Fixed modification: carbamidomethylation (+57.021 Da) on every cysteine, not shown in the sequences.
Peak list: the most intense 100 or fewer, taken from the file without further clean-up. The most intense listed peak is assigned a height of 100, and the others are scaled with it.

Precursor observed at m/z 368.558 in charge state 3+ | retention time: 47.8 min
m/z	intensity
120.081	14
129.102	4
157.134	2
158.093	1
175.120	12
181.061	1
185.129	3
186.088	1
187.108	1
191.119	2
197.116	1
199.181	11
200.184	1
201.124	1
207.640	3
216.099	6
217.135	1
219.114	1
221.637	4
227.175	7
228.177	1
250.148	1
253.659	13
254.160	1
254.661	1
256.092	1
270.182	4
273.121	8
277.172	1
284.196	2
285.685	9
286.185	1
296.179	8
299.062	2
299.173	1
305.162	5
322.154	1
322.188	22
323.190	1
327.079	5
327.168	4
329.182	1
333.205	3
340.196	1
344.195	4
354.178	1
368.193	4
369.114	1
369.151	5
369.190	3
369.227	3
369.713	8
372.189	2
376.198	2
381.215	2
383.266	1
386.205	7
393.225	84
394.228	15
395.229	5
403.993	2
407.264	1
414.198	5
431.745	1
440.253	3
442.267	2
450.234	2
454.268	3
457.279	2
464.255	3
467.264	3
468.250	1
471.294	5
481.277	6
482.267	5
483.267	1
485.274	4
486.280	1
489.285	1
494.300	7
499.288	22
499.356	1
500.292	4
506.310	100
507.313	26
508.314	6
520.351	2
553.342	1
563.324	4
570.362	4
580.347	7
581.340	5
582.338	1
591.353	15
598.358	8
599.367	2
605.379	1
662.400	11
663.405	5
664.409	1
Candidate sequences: {"LLSQGVIAFR": "firm, 99%"}
Mods: none | Monoisotopic mass: 1102.6499 Da | Bonds covered: 7 of 9 | From protein: S-phase kinase-associated protein 2 (SKP2, Q13309) | Taxon: Homo sapiens | Precursor neutral mass: 1102.652 Da | Residues the ladder does not order: S3-Q4
Labelled peaks: [(120.081, "immonium F"), (157.134, "internal IA-28"), (158.093, "y(1)-17"), (175.120, "y(1)"), (185.129, "internal IA"), (186.088, "internal QG"), (191.119, "internal AF-28"), (197.116, "y(3)(2+)"), (199.181, "a(2)"), (200.184, "a(2) iso1"), (201.124, "internal LS"), (216.099, "internal SQ"), (219.114, "internal AF"), (227.175, "b(2)"), (228.177, "b(2) iso1"), (253.659, "y(4)(2+)"), (254.160, "y(4)(2+) iso1"), (254.661, "y(4)(2+) iso2"), (270.182, "internal GVI"), (273.121, "internal SQG"), (284.196, "internal VIA"), (305.162, "y(2)-17"), (322.188, "y(2)"), (323.190, "y(2) iso1"), (329.182, "internal LSQ"), (372.189, "internal SQGV"), (376.198, "y(3)-17"), (386.205, "internal LSQG"), (393.225, "y(3)"), (394.228, "y(3) iso1"), (395.229, "y(3) iso2"), (442.267, "b(4)"), (471.294, "a(5)"), (481.277, "b(5)-18"), (482.267, "b(5)-17"), (483.267, "b(5)-17 iso1"), (489.285, "y(4)-17"), (499.288, "b(5)"), (500.292, "b(5) iso1"), (506.310, "y(4)"), (507.313, "y(4) iso1"), (508.314, "y(4) iso2"), (570.362, "a(6)"), (580.347, "b(6)-18"), (598.358, "b(6)"), (599.367, "b(6) iso1"), (605.379, "y(5)"), (662.400, "y(6)"), (663.405, "y(6) iso1"), (664.409, "y(6) iso2")]

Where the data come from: The sample analysed here came from Homo sapiens. Enzyme used for proteolysis: trypsin. Ion dissociation was performed by HCD.